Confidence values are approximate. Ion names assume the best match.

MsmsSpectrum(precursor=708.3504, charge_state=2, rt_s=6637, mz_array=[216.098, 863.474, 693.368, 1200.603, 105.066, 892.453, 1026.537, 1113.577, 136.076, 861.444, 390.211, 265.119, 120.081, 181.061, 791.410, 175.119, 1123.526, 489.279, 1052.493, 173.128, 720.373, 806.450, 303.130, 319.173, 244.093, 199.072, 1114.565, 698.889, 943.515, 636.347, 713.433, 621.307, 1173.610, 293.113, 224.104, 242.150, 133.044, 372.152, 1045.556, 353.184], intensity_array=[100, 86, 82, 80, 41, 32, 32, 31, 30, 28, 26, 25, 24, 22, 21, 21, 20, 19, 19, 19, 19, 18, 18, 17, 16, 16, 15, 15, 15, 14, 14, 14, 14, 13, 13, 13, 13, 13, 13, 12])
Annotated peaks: 120.081 (F immonium), 136.076 (Y immonium), 175.119 (y1), 199.072 (b2-NH3), 216.098 (b2), 303.130 (b3), 319.173 (y3), 372.152 (b4-H2O), 390.211 (y4), 489.279 (y5), 636.347 (y6), 693.368 (y7), 806.450 (y8), 863.474 (y9), 1026.537 (y10), 1113.577 (y11), 1200.603 (y12)
Candidates, best first:
- SQSSYGLGFVASGR 99%
Modified residues: none
Monoisotopic mass: 1414.6841 Da
Precursor error: +1.5 ppm
Share of listed intensity explained: 60%
Backbone bonds with an ion: 11 of 13
Protein's organism: Homo sapiens

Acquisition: Biological source: Homo sapiens. Conditions of this sample: method: Q Exactive, LC-MS/MS. Ions fragmented via HCD.